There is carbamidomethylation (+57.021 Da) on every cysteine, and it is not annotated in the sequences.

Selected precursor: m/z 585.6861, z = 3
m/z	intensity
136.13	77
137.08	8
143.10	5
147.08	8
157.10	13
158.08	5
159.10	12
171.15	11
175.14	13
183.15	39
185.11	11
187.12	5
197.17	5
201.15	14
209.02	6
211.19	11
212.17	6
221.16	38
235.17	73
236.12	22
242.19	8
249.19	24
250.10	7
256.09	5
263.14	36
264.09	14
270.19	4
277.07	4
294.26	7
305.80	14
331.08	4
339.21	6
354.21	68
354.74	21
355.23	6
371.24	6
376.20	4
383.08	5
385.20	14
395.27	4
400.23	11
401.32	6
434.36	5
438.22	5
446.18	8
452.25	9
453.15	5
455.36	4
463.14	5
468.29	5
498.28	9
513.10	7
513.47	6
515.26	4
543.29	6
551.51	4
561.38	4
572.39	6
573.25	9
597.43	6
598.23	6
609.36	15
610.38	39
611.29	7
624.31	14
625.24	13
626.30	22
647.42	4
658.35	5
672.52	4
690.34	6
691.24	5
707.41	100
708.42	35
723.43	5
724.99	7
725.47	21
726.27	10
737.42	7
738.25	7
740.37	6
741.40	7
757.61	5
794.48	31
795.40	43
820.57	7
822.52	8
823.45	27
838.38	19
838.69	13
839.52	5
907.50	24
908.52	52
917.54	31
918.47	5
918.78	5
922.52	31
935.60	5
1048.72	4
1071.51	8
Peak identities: y1-18 = 157.10; b3(2+) = 171.15; y1 = 175.14; a2 = 185.11; b5(2+) = 263.14; y6(2+) = 305.80; y7(2+) = 354.21; y4 = 400.23; b4 = 438.22; b9(2+) = 468.29; b11(2+) = 573.25; y6 = 610.38; y6 iso1 = 611.29; y7-17 = 690.34; y7 = 707.41; y7 iso1 = 708.42; b7 = 725.47; b7 iso1 = 726.27; b8 = 838.38; y9 = 917.54; y9 iso1 = 918.47; b9 = 935.60; b10 = 1048.72
Proposed sequence: VLKPSAEIPIPPIAGPR
Chance of being right: 99%
Alternative assignments: none close
Modified residues: none; Calculated mass: 1754.0454 Da; Share of listed intensity explained: 33%; Bond coverage: 10 of 16; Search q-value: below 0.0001; Protein: Malonyl-CoA:ACP transacylase (MAT) domain-containing protein (AB1Y20_004610, A0AB34IYK4); Position in protein: 4-20; Organism: Prymnesium parvum

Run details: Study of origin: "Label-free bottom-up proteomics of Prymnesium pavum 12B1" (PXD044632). In terms of species, the sample is from Prymnesium parvum. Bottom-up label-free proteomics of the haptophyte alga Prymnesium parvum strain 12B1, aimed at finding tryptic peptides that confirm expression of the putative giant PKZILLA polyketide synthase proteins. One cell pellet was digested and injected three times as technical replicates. Experimental condition: strain: 12B1; material: lyophilized cell pellet; extract: tryptic peptides (urea/SDS lysate). Protein cleavage by trypsin. Fragmentation by HCD; spectra measured on Orbitrap Fusion. Fragment tolerance: 0.5 m/z.